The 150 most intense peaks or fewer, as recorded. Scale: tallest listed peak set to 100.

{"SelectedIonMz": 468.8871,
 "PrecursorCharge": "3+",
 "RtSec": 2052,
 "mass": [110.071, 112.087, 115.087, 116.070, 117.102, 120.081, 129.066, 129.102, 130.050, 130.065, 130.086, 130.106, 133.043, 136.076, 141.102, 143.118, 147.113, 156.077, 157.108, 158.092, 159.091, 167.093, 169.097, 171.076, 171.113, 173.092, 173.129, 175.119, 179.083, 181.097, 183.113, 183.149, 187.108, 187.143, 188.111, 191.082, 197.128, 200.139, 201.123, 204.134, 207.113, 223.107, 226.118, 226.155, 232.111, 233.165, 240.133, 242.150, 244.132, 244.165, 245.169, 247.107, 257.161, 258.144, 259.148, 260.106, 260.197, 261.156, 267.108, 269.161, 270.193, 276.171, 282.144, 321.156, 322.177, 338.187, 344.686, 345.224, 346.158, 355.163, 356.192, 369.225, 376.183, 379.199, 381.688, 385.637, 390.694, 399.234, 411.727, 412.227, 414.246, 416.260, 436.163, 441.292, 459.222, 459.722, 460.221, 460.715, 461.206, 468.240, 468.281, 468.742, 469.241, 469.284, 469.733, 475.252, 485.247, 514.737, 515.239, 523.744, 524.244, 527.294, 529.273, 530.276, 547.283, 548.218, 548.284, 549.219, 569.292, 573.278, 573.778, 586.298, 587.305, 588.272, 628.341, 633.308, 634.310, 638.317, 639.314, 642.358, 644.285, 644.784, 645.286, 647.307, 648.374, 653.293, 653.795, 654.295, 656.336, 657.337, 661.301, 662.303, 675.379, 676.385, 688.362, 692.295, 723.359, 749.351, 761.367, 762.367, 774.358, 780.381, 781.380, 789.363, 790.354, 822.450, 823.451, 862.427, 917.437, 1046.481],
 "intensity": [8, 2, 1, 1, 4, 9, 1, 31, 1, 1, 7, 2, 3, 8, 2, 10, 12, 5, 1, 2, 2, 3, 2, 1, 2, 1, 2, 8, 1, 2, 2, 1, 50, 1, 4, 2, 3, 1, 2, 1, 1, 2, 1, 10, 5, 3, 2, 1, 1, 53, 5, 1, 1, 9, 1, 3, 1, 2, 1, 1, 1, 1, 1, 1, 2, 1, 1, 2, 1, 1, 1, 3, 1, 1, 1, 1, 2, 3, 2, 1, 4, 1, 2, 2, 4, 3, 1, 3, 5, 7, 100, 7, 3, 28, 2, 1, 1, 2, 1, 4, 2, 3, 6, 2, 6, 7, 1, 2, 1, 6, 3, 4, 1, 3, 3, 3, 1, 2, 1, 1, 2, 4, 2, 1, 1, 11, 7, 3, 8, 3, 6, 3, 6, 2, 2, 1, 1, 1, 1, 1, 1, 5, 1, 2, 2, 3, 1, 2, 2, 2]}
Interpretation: VC[Carbamidomethyl]VEHH[Carbamidomethyl]TFYR [85%]
Modifications: carbamidomethylation on C2 and carbamidomethylation on H6; Formula: C62H89N19O17S; Theoretical neutral mass: 1403.6405 Da; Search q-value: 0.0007; Protein match: Protein 4.1 (EPB41L2, A0A3Q1LWK1); Species: Bos taurus; Order not shown by the fragments: F8-Y9
Explained peaks: 653.293 (y9^2), 120.081 (imm F), 136.076 (imm Y), 175.119 (y1), 110.071 (imm H), 653.795 (y9^2+i), 573.278 (y8^2), 232.111 (a2), 780.381 (y5), 523.744 (y7^2), 586.298 (y4), 459.222 (y6^2), 644.784 (y9-NH3^2), 459.722 (y6^2+i), 654.295 (y9^2+2i), 133.043 (imm C(cam)), 573.778 (y8^2+i), 260.106 (b2), 1046.481 (y7), 112.087 (imm R-NH3), 645.286 (y9-NH3^2+i), 644.285 (y9-H2O^2), 524.244 (y7^2+i), 514.737 (y7-H2O^2), 390.694 (y5^2), 917.437 (y6), 158.092 (y1-NH3), 485.247 (y3), 157.108 (y1-H2O), 781.380 (y5+i), 381.688 (y5-H2O^2), 515.239 (y7-H2O^2+i), 587.305 (y4+i), 321.156 (y2-NH3), 460.221 (y6^2+2i)

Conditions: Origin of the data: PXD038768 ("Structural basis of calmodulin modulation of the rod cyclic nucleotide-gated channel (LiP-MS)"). Biological source: Bos taurus. Rod outer segments in LiP buffer, calmodulin titration, 5 min proteinase K or water, boiled, deoxycholate, TCEP/iodoacetamide, trypsin/Lys-C, C18 cleanup; Easy-nLC 1200 C18 120 min gradient, Orbitrap Exploris 480, 41-window DIA; pooled DDA for library. The protease used was trypsin. For these measurements the instrument was Orbitrap Exploris 480 and fragmentation was done by HCD.